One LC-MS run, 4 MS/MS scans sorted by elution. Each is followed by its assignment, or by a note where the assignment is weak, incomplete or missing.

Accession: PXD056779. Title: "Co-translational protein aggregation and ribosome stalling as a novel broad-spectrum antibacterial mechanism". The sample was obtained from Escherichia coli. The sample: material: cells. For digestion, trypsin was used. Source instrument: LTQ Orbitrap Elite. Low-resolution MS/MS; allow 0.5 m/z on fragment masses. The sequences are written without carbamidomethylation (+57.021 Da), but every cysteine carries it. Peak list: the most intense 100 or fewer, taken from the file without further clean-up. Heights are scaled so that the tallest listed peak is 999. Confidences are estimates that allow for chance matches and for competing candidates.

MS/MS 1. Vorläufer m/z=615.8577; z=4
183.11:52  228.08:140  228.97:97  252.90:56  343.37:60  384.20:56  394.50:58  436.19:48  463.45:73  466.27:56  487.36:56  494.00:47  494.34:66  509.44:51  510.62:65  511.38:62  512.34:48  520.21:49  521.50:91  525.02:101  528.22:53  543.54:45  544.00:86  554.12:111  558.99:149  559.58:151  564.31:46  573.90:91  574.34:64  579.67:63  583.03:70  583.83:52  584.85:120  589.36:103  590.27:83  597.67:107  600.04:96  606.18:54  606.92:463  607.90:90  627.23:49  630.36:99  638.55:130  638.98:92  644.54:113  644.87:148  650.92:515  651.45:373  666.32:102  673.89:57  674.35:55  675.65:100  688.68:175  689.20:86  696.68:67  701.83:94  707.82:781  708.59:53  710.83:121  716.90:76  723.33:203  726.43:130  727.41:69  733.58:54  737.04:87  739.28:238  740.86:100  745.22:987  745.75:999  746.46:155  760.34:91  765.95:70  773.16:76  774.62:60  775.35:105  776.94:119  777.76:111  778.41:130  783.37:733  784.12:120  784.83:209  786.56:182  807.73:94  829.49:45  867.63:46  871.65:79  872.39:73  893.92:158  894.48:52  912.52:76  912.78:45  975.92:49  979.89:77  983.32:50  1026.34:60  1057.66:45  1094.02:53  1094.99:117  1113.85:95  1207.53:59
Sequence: no confident match

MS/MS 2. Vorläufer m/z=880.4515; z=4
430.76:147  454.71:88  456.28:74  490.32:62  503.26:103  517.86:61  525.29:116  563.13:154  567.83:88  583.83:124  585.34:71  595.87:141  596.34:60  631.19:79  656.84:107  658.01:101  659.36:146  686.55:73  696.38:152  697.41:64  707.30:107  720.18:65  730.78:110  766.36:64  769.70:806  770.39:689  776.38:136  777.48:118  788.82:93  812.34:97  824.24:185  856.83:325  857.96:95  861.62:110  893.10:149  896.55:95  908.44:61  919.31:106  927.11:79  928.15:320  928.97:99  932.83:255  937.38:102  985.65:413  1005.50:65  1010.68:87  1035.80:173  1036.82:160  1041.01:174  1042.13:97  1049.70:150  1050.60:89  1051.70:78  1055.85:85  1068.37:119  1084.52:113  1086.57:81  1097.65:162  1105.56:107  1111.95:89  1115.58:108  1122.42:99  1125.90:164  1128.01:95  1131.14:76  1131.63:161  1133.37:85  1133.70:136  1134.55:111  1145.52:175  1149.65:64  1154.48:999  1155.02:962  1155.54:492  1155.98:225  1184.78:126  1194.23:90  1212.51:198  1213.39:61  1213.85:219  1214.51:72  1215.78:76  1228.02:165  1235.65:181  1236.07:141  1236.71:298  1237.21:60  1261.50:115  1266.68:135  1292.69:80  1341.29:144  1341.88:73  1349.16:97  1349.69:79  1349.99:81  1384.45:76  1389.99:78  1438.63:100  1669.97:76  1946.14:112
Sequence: DNHFKLTGRPICVTAAADILR(cit)SLYVDTAPM(ox)R
Reliability: 30%
Close rivals: DNHFKLTGRPICVTAAADILRSLYVDTAPM(ox)R(cit) - 10%
Explained peaks, assuming the first: 490.32 [y4], 583.83 [b10^2], 656.84 [b18^3], 769.70 [b13^2], 776.38 [y13^2], 927.11 [b17^2], 1010.68 [b27^3], 1041.01 [b19^2 or y19^2], 1097.65 [b20^2], 1149.65 [b10-NH3], 1438.63 [y12]

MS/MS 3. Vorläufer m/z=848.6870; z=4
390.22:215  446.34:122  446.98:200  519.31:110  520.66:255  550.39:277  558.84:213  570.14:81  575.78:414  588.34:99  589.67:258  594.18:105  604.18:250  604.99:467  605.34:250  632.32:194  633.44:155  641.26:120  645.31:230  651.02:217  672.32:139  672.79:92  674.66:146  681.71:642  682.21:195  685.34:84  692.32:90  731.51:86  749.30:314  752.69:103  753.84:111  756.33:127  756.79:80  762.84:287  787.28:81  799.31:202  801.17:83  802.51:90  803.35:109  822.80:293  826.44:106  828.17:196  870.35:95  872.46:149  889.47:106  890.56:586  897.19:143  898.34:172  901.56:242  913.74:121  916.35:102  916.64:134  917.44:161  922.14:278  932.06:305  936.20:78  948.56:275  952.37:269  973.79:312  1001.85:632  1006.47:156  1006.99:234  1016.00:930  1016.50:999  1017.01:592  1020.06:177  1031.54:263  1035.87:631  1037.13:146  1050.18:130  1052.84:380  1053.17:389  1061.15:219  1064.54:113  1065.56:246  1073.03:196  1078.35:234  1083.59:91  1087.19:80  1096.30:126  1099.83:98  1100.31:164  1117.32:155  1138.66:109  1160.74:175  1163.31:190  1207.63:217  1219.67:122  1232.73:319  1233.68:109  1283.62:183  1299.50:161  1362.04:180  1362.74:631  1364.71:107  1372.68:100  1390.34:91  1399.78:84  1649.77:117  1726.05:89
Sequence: VFQ(deam)VAKENNFALPAVNCVGTDSINAVLETAAK
Reliability: 40%
Close rivals: VFQVAKEN(deam)NFALPAVNCVGTDSINAVLETAAK - 25%; VFQVAKENN(deam)FALPAVNCVGTDSINAVLETAAK - 20%
Protein: Fructose-bisphosphate aldolase class 2 (fbaA, P0AB72); Location: 21-52; Protein's organism: Escherichia coli
Explained peaks, assuming the first: 390.22 [y4], 519.31 [y5], 558.84 [y11^2], 632.32 [y6], 681.71 [b12^2], 731.51 [y7], 756.79 [b14-H2O^2], 802.51 [y8], 803.35 [b7], 872.46 [b16^2], 916.64 [y9], 917.44 [b8], 952.37 [b17^2], 1001.85 [b18^2], 1006.47 [y29^3 or y20-H2O^2], 1016.00 [y20^2], 1031.54 [b9], 1138.66 [b21^2], 1362.74 [b12]

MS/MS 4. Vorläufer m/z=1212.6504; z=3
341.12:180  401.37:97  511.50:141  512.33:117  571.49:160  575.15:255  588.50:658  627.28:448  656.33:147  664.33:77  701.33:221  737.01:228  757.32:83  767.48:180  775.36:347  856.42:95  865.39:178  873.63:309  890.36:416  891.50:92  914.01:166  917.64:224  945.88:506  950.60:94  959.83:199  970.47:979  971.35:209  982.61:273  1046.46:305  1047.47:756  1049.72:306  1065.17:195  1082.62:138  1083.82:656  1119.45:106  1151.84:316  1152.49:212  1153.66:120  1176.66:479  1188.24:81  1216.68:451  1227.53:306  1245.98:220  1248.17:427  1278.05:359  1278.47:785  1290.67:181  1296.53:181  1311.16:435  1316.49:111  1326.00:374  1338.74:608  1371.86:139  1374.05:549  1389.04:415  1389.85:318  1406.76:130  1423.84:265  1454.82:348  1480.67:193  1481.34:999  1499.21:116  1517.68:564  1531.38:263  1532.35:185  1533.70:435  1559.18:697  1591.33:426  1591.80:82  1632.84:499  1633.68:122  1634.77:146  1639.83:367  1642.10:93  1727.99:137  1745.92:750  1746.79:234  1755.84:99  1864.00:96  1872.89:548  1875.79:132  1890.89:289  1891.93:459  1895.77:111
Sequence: ITLQN(deam)GKLNVPENPIIPYIEGDGIGVDVTPAM(ox)LK
Reliability: 55%
Close rivals: ITLQNGKLNVPEN(deam)PIIPYIEGDGIGVDVTPAM(ox)LK - 15%; ITLQNGKLN(deam)VPENPIIPYIEGDGIGVDVTPAM(ox)LK - 10%; ITLQ(deam)NGKLNVPENPIIPYIEGDGIGVDVTPAM(ox)LK - 5%
Protein: Isocitrate dehydrogenase [NADP] (icd, P08200); Location: 14-47; Protein's organism: Escherichia coli
Explained peaks, assuming the first: 575.15 [y5], 757.32 [y7-H2O], 775.36 [y7], 873.63 [b16^2], 890.36 [y8], 891.50 [y8 M+1], 945.88 [y18^2], 1046.46 [y10], 1082.62 [b10], 1216.68 [y12], 1278.05 [y24^2], 1290.67 [b12-H2O], 1374.05 [b26^2], 1480.67 [b28^2], 1517.68 [y15], 1531.38 [b29^2], 1533.70 [y29^2], 1632.84 [b15], 1633.68 [b15 M+1], 1727.99 [b16-H2O], 1745.92 [b16], 1746.79 [b16 M+1], 1890.89 [y18]